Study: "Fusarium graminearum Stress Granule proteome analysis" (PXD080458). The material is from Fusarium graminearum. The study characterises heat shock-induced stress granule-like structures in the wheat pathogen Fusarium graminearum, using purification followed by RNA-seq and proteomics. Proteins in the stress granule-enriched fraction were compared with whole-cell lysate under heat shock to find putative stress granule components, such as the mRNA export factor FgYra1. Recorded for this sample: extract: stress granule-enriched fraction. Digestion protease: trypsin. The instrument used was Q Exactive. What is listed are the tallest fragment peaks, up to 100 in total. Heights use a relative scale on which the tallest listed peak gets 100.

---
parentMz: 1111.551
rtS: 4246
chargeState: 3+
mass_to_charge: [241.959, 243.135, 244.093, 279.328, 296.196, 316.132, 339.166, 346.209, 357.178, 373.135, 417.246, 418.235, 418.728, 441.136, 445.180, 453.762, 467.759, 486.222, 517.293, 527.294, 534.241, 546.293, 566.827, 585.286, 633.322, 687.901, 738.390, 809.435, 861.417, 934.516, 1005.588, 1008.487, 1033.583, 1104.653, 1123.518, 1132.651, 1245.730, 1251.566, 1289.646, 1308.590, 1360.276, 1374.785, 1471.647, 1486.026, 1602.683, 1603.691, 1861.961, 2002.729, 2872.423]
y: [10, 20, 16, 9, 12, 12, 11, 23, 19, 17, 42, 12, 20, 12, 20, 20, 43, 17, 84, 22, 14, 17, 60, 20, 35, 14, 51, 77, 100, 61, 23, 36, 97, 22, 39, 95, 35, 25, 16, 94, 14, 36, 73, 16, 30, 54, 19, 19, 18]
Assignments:
mz,ion
346.209,y_3 +AQK
417.246,y_4 +A
546.293,y_5 +E
633.322,y_6 +S
861.417,y_8 +PM
1008.487,y_9 +F
1123.518,y_10 +S(fo)
1251.566,y_11 +Q
1308.590,y_12 +G
1471.647,y_13 +Y
1602.683,y_14 +M
527.294,b_5
738.390,b_7 +PN
934.516,b_9 +PV
467.759,b_9^2
1033.583,b_10 +V
517.293,b_10^2
1132.651,b_11 +V
566.827,b_11^2
1245.730,b_12 +L
1374.785,b_13 +E
687.901,b_13^2
809.435,b_15^2 +NE
1005.588,a_10
1104.653,a_11
243.135,internal-LE
244.093,internal-EN
296.196,internal-PVV
316.132,internal-PMS
339.166,internal-LEN-H2O
357.178,internal-LEN
373.135,internal-ENE
486.222,internal-LENE
1603.691,y_14 iso1
Suggested sequence: AAIRDPNPVVVLENELMYGQS(fo)FPMSEAAQK (good)
Monoisotopic mass: 3331.6217 Da; Matched intensity: 85%; Backbone bonds with an ion: 19 of 29; Residues the ladder does not order: A1-D5, P6-N7, P8-V9, N14-E15, P23-M24, A28-K30